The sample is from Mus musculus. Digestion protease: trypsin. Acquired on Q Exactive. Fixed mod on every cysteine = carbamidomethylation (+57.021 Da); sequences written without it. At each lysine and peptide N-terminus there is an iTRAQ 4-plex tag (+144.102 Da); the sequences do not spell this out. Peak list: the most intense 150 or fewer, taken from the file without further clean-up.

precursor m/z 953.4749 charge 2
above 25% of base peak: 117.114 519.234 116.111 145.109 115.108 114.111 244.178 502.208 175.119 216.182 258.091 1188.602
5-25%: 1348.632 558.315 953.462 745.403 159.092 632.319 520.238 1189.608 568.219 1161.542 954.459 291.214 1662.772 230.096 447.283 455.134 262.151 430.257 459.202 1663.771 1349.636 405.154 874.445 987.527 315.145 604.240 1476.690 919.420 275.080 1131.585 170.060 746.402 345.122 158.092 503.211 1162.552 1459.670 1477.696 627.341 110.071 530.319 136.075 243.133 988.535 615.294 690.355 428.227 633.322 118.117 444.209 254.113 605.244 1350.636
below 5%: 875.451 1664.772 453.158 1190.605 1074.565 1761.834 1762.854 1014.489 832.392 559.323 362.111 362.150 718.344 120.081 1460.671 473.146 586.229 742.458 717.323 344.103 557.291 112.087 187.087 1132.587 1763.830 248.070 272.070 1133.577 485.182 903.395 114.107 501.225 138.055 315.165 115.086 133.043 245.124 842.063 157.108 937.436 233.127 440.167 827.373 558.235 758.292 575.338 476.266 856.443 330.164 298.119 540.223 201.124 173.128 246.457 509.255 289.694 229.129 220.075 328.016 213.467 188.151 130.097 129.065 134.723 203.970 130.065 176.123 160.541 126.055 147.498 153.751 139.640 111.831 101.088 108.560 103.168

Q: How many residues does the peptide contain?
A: The peptide is 15 residues long.

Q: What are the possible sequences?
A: VWQCGGSLEIIPCSR
Match probability: 99%

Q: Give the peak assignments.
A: 175.119 (y1), 262.151 (y2), 519.234 (y4), 632.319 (y5), 745.403 (y6), 874.445 (y7), 987.527 (y8), 1074.565 (y9), 1131.585 (y10), 1188.602 (y11), 1348.632 (y12), 1476.690 (y13), 1662.772 (y14), 244.178 (b1), 430.257 (b2), 558.315 (b3), 718.344 (b4), 832.392 (b6), 919.420 (b7), 1161.542 (b9), 157.108 (y1-H2O), 158.092 (y1-NH3), 245.124 (y2-NH3), 405.154 (y3-NH3), 501.225 (y4-H2O), 502.208 (y4-NH3), 615.294 (y5-NH3), 557.291 (y10-H2O^2), 1459.670 (y13-NH3), 1014.489 (b8-H2O), 216.182 (a1), 530.319 (a3), 690.355 (a4), 173.128 (int. SL-CO), 201.124 (int. SL), 220.075 (int. CS-CO), 230.096 (int. PC-CO), 243.133 (int. LE), 248.070 (int. CS), 258.091 (int. PC), 275.080 (int. CGG), 315.145 (int. WQ), 315.165 (int. GGSL), 330.164 (int. SLE), 345.122 (int. PCS), 362.111 (int. CGGS), 112.087 (immonium R-NH3), 133.043 (immonium C(cam)), 159.092 (immonium W), 145.109 (whole tag), 114.107 (reporter ion), 114.111 (reporter ion), 115.108 (reporter ion), 116.111 (reporter ion), 117.114 (reporter ion), 118.117 (reporter ion+i), 176.123 (y1+i), 503.211 (y4-NH3+i), 520.238 (y4+i), 559.323 (b3+i), 633.322 (y5+i), 746.402 (y6+i), 875.451 (y7+i), 988.535 (y8+i), 1132.587 (y10+i), 1162.552 (b9+i), 1189.608 (y11+i), 1190.605 (y11+2i), 1349.636 (y12+i), 1350.636 (y12+2i), 1460.671 (y13-NH3+i), 1477.696 (y13+i), 1663.771 (y14+i), 1664.772 (y14+2i)

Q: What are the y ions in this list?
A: y1, y2, y4, y5, y6, y7, y8, y9, y10, y11, y12, y13 and y14.

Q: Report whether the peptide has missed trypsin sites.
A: None were missed.